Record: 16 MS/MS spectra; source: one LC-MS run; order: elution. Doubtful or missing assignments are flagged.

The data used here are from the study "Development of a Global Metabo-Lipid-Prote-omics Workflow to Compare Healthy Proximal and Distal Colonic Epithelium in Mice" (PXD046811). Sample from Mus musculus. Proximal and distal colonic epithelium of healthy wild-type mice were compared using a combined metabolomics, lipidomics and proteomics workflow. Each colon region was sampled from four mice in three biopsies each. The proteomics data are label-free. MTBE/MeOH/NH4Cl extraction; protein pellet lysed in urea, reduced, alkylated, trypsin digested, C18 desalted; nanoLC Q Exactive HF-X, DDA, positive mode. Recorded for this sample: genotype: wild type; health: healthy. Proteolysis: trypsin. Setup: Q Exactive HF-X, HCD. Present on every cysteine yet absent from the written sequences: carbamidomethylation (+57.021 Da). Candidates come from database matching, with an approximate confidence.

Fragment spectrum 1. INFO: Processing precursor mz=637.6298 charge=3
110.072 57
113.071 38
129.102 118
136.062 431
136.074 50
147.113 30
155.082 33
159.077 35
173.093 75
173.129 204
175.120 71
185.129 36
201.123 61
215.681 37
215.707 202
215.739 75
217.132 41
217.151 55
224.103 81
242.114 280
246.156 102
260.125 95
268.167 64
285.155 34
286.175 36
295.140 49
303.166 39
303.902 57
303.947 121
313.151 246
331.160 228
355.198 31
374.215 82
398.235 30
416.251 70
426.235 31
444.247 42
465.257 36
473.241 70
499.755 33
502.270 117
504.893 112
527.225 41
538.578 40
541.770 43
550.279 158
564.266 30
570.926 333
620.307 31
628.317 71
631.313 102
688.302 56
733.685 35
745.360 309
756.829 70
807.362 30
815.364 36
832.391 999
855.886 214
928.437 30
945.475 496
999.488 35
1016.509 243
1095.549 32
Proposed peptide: TVPTHMNDQNREEPSR (0.90)
PTMs: none; Chemical formula: C76H123N27O29S
Ions assigned:
175.120  y1
688.302  y11++
756.829  y12++
807.362  y13++
538.578  y13+++
855.886  y14++
570.926  y14+++
201.123  b2
173.129  a2
110.072  immonium H
Probably co-isolated: ASTALSNEQQAR, charge 2, m/z 638.32; its peaks: b2 159.077, y2 246.156, b3 260.125, b4 331.160, y3 374.215, b5 444.247, y4 502.270, y5 631.313, y6 745.360, y7 832.391, y8 945.475, y9 1016.509

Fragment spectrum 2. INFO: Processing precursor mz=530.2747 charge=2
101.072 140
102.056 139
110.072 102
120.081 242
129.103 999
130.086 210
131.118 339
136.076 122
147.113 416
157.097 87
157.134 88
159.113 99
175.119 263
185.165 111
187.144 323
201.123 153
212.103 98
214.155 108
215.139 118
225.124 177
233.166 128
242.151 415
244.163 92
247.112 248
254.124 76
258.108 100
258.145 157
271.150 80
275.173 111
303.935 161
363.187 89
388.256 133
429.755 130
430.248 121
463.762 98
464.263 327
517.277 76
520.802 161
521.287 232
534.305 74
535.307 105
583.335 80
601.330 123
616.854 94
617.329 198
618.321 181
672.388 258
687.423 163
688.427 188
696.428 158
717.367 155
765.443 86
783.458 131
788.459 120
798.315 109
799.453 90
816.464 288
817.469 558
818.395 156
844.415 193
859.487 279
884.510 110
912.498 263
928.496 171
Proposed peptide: QLTGGLDAER (0.60)
Ions assigned:
175.119  y1
818.395  y8
242.151  b2
225.124  b2-NH3
101.072  a1
214.155  a2
102.056  immonium E

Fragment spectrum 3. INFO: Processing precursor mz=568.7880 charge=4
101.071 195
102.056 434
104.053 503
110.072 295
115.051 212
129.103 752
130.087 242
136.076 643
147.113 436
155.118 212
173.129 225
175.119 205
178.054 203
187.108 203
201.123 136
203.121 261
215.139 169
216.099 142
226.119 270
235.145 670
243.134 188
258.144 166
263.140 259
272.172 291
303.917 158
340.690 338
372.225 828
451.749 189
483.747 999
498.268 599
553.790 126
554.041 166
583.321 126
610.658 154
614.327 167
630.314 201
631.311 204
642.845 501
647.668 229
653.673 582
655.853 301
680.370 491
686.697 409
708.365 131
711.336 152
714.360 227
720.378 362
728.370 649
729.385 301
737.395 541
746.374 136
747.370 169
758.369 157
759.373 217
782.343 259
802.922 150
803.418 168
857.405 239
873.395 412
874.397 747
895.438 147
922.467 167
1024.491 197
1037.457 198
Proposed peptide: DKKSPLIESTANMENNQPQK (0.90)
PTMs: none; Chemical formula: C94H158N28O35S
Ions assigned:
147.113  y1
614.327  y5
728.370  y6
857.405  y7
372.225  b3
642.845  b12++
708.365  b13++
129.103  y1-H2O
130.087  y1-NH3
258.144  y2-NH3
226.119  b2-H2O
101.071  immonium Q
102.056  immonium E
104.053  immonium M

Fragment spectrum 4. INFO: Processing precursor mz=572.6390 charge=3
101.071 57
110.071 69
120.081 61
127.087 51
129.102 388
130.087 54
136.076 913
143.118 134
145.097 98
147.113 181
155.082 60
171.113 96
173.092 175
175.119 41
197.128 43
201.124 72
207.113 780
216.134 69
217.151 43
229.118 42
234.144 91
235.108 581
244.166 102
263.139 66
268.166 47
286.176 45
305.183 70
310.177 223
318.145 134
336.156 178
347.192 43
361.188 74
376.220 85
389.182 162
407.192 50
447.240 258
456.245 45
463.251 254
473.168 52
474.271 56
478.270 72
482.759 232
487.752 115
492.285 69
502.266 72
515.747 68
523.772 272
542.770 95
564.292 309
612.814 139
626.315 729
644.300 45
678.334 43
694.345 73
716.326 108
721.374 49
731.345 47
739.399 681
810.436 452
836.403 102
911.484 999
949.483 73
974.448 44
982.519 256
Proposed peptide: LSKYPSENLHDAITK (0.99)
PTMs: none; Chemical formula: C76H122N20O25
Ions assigned:
147.113  y1
911.484  y8
456.245  y8++
564.292  y10++
612.814  y11++
694.345  y12++
201.124  b2
492.285  b4
678.334  b12++
129.102  y1-H2O
130.087  y1-NH3
447.240  y8-H2O++
474.271  b4-H2O
268.166  AIT-H2O internal
286.176  AIT internal
110.071  immonium H
136.076  immonium Y
Probably co-isolated: YATALYSAASK, charge 2, m/z 573.29; its peaks: y2 234.144, b2 235.108, y3 305.183, b3 336.156, y4 376.220, b4 407.192, y5 463.251, y6 626.315, y7 739.399, y8 810.436, y10 982.519

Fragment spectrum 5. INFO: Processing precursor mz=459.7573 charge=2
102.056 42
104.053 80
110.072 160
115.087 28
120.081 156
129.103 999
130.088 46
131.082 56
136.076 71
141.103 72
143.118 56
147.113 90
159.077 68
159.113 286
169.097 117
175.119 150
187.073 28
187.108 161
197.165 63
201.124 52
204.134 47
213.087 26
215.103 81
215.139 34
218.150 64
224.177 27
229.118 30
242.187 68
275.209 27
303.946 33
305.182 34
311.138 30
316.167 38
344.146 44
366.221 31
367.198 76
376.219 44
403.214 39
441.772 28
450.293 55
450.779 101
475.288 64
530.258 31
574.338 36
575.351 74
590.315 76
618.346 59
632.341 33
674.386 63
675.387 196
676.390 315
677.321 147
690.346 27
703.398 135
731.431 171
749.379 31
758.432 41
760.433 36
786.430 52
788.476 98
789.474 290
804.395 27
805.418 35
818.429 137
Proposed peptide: LKFYYGK (0.99)
PTMs: none; Chemical formula: C47H67N9O10
Ions assigned:
147.113  y1
204.134  y2
367.198  y3
530.258  y4
677.321  y5
805.418  y6
403.214  y6++
242.187  b2
129.103  y1-H2O
130.088  y1-NH3
187.108  y2-NH3
224.177  b2-H2O
120.081  immonium F
136.076  immonium Y

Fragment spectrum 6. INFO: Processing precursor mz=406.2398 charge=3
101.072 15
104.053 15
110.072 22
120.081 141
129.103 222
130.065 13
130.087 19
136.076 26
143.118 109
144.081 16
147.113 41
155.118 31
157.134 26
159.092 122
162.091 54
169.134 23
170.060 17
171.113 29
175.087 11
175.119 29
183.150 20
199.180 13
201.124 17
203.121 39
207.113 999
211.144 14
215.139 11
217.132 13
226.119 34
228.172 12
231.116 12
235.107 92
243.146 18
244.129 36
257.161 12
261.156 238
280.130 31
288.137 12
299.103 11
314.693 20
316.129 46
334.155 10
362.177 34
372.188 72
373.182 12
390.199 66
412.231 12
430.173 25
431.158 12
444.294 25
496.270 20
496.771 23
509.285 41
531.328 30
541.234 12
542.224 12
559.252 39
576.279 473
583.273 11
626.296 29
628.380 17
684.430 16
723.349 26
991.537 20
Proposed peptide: YKPLSPSAVVR (0.90)
PTMs: none; Chemical formula: C56H93N15O15
Ions assigned:
175.119  y1
444.294  y4
531.328  y5
628.380  y6
314.693  y6++
257.161  y2-NH3
372.188  b3-NH3
243.146  b4-NH3++
136.076  immonium Y

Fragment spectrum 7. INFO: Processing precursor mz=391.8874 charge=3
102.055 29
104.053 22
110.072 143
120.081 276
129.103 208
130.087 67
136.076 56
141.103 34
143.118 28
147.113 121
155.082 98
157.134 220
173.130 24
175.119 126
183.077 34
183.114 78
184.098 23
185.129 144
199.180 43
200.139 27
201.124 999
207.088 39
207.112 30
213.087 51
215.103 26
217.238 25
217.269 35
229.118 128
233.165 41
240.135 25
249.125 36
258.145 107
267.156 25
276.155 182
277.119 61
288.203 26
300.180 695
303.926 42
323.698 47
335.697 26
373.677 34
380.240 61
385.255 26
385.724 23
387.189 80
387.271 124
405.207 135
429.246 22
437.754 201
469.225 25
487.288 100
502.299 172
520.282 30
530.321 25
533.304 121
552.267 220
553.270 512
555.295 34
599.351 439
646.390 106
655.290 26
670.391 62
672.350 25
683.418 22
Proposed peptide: EAVDILKTER (0.90)
PTMs: none; Chemical formula: C50H88N14O18
Ions assigned:
175.119  y1
405.207  y3
533.304  y4
267.156  y4++
646.390  y5
323.698  y5++
380.240  y6++
437.754  y7++
487.288  y8++
183.077  b2-H2O
102.055  a1

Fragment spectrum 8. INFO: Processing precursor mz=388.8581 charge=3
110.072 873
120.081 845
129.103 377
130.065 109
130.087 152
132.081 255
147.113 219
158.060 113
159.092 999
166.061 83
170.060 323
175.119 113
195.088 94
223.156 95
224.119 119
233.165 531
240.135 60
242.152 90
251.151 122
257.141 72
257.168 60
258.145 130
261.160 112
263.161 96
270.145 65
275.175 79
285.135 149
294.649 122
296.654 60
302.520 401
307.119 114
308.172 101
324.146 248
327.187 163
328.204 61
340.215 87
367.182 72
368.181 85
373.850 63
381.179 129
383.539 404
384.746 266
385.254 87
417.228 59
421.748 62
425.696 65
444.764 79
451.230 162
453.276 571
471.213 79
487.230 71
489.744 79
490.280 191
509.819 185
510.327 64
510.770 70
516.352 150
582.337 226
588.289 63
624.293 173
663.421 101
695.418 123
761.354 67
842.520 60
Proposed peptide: WKDFHFER (0.99)
PTMs: none; Chemical formula: C56H73N15O13
Ions assigned:
175.119  y1
451.230  y3
588.289  y4
294.649  y4++
368.181  y5++
425.696  y6++
489.744  y7++
110.072  immonium H
120.081  immonium F
159.092  immonium W

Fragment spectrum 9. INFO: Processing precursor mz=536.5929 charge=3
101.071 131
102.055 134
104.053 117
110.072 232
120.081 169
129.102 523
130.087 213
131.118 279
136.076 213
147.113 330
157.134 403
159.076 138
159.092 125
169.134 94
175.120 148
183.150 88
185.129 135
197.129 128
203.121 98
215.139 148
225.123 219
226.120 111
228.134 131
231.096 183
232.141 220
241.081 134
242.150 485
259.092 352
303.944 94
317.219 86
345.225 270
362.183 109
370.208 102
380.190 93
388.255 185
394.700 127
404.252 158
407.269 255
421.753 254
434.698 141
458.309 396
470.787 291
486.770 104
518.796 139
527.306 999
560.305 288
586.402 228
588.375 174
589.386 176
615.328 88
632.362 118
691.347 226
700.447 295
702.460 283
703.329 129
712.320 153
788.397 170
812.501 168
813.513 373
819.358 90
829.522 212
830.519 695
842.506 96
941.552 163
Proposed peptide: ALEEMESKDWLEK (0.60)
Ions assigned:
147.113  y1
712.320  y11++
185.129  b2
129.102  y1-H2O
130.087  y1-NH3
703.329  y11-H2O++
157.134  a2
102.055  immonium E
104.053  immonium M
159.092  immonium W

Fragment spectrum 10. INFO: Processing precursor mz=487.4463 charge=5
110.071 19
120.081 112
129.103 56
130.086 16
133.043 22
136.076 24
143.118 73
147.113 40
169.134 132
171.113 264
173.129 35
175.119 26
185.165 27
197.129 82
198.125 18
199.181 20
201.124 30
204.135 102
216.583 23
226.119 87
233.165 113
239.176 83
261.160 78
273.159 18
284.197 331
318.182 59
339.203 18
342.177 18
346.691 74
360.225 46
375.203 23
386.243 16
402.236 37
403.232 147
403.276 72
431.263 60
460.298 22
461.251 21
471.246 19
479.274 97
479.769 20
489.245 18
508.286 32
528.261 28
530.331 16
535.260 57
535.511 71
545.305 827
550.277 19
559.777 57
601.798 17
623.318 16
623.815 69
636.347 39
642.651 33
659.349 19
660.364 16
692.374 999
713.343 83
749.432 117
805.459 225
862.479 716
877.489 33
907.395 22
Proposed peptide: VPVPDERFDFLCQYHKPASK (0.90)
PTMs: only the fixed ones; Chemical formula: C111H165N29O31S
Ions assigned:
147.113  y1
402.236  y4
530.331  y5
559.777  y9++
642.651  y15+++
713.343  y17+++
197.129  b2
528.261  b9++
601.798  b10++
129.103  y1-H2O
130.086  y1-NH3
471.246  y8-NH3++
169.134  a2
110.071  immonium H
120.081  immonium F
133.043  immonium C(cam)
136.076  immonium Y

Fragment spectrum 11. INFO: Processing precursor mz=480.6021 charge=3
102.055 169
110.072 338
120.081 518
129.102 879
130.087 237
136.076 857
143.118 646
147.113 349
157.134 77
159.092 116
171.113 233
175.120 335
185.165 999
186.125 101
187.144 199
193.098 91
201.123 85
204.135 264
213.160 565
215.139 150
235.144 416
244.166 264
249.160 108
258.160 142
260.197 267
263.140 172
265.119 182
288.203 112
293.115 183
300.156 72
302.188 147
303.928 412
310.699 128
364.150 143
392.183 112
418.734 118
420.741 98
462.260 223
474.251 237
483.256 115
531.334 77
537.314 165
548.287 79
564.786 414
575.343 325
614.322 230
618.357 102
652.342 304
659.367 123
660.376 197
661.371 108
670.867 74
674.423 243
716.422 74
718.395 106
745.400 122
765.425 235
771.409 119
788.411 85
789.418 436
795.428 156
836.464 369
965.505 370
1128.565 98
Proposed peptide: VLVYEALDYAKR (0.99)
PTMs: none; Chemical formula: C67H106N16O19
Ions assigned:
175.120  y1
537.314  y4
652.342  y5
765.425  y6
836.464  y7
418.734  y7++
965.505  y8
483.256  y8++
1128.565  y9
564.786  y9++
614.322  y10++
670.867  y11++
213.160  b2
474.251  y8-H2O++
185.165  a2
300.156  ALD internal
364.150  YEA internal
392.183  VYE internal
102.055  immonium E
136.076  immonium Y

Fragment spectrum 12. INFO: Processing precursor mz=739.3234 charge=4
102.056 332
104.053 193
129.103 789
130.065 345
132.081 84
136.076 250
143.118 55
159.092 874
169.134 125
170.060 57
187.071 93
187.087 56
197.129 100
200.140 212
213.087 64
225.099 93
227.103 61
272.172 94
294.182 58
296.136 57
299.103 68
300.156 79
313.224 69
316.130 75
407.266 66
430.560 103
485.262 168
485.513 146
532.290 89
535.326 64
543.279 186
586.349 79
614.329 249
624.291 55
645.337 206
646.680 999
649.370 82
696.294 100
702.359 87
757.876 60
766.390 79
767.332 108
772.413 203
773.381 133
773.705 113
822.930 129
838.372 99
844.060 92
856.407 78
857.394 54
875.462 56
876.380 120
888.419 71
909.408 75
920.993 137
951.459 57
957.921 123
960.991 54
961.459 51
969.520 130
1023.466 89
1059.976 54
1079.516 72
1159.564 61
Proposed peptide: LDKELDDYREESEEYMAAADEYNR (0.90)
PTMs: none; Chemical formula: C124H184N32O50S
Ions assigned:
696.294  y5
767.332  y6
838.372  y7
909.408  y8
876.380  b14++
957.921  b15++
102.056  immonium E
104.053  immonium M
136.076  immonium Y

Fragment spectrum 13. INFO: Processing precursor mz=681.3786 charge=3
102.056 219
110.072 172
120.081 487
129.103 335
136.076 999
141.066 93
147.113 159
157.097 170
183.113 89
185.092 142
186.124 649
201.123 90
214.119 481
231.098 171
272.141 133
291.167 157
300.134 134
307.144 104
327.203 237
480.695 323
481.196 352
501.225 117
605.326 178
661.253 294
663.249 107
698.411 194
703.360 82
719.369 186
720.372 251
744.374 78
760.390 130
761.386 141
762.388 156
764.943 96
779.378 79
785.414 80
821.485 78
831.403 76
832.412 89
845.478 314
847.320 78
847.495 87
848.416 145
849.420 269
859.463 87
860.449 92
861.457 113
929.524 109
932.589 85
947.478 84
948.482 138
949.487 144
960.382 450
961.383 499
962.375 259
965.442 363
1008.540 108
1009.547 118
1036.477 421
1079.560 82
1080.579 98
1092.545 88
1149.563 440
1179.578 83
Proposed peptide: SPSELFAQHIVTIVHHVK (0.90)
PTMs: none; Chemical formula: C94H148N26O25
Ions assigned:
147.113  y1
764.943  y13++
821.485  y14++
929.524  y16++
185.092  b2
129.103  y1-H2O
1092.545  b10-H2O
157.097  a2
102.056  immonium E
110.072  immonium H
120.081  immonium F
Probably co-isolated: NVLAGEVEMSWK, charge 2, m/z 681.84; its peaks: b2 214.119, b3 327.203, y6 779.378, y8 965.442, y9 1036.477, y10 1149.563

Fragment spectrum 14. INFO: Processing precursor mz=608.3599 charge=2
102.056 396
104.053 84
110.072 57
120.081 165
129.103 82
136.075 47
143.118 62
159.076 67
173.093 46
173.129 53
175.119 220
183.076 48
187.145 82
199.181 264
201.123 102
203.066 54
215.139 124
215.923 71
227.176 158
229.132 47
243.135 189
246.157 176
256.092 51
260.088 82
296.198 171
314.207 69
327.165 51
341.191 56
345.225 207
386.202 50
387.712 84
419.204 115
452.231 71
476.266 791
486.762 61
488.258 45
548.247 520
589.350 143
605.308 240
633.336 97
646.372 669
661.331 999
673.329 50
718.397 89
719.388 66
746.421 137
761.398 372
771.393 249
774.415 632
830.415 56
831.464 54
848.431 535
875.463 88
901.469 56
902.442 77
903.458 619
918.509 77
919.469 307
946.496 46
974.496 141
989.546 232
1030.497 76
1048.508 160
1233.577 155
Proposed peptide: LIASLIPMTTR (0.90)
PTMs: none; Chemical formula: C54H98N14O15S
Ions assigned:
175.119  y1
605.308  y5
718.397  y6
918.509  y8
989.546  y9
227.176  b2
486.762  y9-NH3++
199.181  a2
104.053  immonium M
Probably co-isolated: RFDEILEASDGIMVAR, charge 3, m/z 607.98; its peaks: y2 246.157, y3 345.225, b3 419.204, y4 476.266, b4 548.247, y5 589.350, y6 646.372, b5 661.331, y7 761.398, b6 774.415, y8 848.431, b7 903.458, y9 919.469, b8 974.496, y10 1048.508, b11 1233.577

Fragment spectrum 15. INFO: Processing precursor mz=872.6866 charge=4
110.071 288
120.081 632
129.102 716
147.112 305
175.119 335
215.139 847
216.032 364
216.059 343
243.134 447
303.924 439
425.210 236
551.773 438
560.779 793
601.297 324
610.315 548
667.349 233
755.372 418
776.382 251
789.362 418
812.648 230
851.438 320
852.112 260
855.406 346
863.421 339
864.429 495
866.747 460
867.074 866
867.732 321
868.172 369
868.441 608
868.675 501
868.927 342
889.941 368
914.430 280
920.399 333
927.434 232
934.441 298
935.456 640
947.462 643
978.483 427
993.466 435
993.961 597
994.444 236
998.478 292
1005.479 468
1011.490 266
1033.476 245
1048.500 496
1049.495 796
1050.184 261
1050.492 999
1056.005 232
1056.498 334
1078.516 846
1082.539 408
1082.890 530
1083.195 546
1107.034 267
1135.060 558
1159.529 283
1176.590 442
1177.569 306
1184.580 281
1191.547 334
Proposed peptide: EIVNVGHSFHVIFDDSSNQSVLKGGPLADSYR (0.90)
PTMs: none; Chemical formula: C154H235N43O50
Ions assigned:
175.119  y1
425.210  y3
935.456  y9
889.941  y17++
947.462  y18++
1078.516  y20++
1135.060  y21++
1184.580  y22++
978.483  y27+++
1011.490  y28+++
1049.495  y29+++
1082.539  y30+++
243.134  b2
560.779  b10++
610.315  b11++
855.406  b15++
1107.034  b20++
551.773  b10-H2O++
215.139  a2
868.172  prec-H2O++++
868.441  prec-NH3++++
110.071  immonium H
120.081  immonium F

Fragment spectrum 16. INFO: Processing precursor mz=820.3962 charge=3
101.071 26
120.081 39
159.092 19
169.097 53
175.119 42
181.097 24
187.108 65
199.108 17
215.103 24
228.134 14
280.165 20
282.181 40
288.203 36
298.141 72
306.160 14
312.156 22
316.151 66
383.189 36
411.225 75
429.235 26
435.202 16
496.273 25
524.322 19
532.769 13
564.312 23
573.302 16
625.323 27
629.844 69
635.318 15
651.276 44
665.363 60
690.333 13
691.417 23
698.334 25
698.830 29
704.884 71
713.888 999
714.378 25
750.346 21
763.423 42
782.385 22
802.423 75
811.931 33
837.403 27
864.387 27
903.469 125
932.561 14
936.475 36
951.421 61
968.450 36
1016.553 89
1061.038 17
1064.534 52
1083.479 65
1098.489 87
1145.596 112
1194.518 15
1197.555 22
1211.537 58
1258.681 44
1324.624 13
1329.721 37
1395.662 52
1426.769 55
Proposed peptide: WGNKGFFVQPTVFSNVTDEMR (0.99)
PTMs: none; Chemical formula: C112H163N29O32S
Ions assigned:
175.119  y1
306.160  y2
435.202  y3
651.276  y5
750.346  y6
864.387  y7
951.421  y8
1098.489  y9
1197.555  y10
1395.662  y12
698.334  y12++
690.333  b6
837.403  b7
936.475  b8
1064.534  b9
532.769  b9++
101.071  immonium Q
120.081  immonium F
159.092  immonium W
698.830  y12++ M+1
Probably co-isolated: DVPALEITHTFLER, charge 2, m/z 820.94; its peaks: b2 215.103, b3 312.156, b5 496.273, y4 564.312, b6 625.323, y5 665.363, y6 802.423, y7 903.469, y8 1016.553, y9 1145.596, y10 1258.681, y11 1329.721, y12 1426.769